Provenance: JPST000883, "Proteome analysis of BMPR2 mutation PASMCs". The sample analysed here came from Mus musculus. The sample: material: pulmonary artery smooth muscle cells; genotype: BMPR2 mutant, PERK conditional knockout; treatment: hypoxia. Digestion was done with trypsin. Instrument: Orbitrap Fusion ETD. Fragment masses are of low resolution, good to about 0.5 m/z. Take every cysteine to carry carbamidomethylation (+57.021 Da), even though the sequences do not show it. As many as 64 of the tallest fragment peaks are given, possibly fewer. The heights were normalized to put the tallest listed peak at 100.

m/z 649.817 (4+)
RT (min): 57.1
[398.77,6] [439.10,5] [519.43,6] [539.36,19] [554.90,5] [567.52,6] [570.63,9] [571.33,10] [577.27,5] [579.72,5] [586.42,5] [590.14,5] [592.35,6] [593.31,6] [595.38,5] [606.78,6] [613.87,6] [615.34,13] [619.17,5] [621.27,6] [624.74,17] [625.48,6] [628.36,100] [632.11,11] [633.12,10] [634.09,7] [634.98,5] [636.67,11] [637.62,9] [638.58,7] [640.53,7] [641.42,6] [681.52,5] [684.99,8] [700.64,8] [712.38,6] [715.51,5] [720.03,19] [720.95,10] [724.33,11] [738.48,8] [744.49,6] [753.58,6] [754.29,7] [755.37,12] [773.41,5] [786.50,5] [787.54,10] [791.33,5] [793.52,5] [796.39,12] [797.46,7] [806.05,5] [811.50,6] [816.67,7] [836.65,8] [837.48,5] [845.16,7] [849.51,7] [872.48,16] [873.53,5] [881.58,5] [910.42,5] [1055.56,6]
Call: TVQTAAANAASTAATSAAQNAFKGNQM
How sure: fairly high, 90%
Molecular formula: C106H174N34O40S
Calculated mass: 2595.2347 Da
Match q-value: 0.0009
From protein: Secretory carrier-associated membrane protein 1 (Scamp1, Q8K021)
Organism: Mus musculus
Annotation: 720.03 y14^2, 615.34 b14^2 or a7, 755.37 y15^2, 724.33 y6, 700.64 b16-H2O^2, 849.51 y17^2, 806.05 y16^2, 577.27 y5